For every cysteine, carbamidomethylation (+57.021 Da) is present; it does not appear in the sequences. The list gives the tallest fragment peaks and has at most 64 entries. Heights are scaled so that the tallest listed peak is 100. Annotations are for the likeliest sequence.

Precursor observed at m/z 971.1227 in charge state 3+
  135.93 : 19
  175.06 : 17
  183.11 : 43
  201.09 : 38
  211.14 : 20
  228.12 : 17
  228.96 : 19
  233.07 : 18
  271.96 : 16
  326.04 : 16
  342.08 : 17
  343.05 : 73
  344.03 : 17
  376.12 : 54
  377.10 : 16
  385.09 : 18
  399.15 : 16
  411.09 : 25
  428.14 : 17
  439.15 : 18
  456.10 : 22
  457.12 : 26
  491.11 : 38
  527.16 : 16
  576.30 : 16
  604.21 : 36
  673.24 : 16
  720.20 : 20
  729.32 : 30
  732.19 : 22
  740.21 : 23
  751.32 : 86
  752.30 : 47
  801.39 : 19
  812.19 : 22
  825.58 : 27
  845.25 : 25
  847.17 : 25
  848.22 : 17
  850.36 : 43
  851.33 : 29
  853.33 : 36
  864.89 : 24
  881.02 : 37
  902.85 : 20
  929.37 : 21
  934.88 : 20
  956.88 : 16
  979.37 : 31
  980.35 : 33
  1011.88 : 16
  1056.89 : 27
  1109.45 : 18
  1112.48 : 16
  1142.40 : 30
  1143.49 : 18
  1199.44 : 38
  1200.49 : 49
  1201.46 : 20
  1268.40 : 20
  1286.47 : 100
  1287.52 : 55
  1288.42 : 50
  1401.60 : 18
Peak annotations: y1 at 175.06 | y3 at 376.12 | y4 at 491.11 | y5 at 604.21 | y6 at 751.32 | y7 at 850.36 | y8 at 979.37 | y9 at 1142.40 | y10 at 1199.44 | y11 at 1286.47 | b2 at 228.96 | b3 at 343.05 | b4 at 456.10 | b7 at 729.32 | y2-NH3 at 271.96 | b3-NH3 at 326.04 | b4-NH3 at 439.15 | a2 at 201.09 | a4 at 428.14 | b23^2 or y11-H2O at 1268.40 | immonium Y at 135.93 | y3+i at 377.10 | y6+i at 752.30 | y7+i at 851.33 | y9+i at 1143.49 | y11+i at 1287.52
Best candidate: DLNIN[Deamidated]GTQDSNEPIISGYEVFLDSNR (30%); DLN[Deamidated]INGTQDSNEPIISGYEVFLDSNR (5%)
Positional isomers that this scan does not fully resolve.
Neutral mass: 2910.346 Da

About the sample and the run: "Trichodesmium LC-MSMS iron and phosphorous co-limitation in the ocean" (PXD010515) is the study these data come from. Sample origin: Trichodesmium erythraeum IMS101. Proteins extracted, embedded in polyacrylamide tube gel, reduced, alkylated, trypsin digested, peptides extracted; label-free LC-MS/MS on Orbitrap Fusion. Sample details: strain: IMS101. Protein cleavage by trypsin. Spectra from Orbitrap Fusion. Fragments were measured at unit resolution, so match them within 0.5 m/z.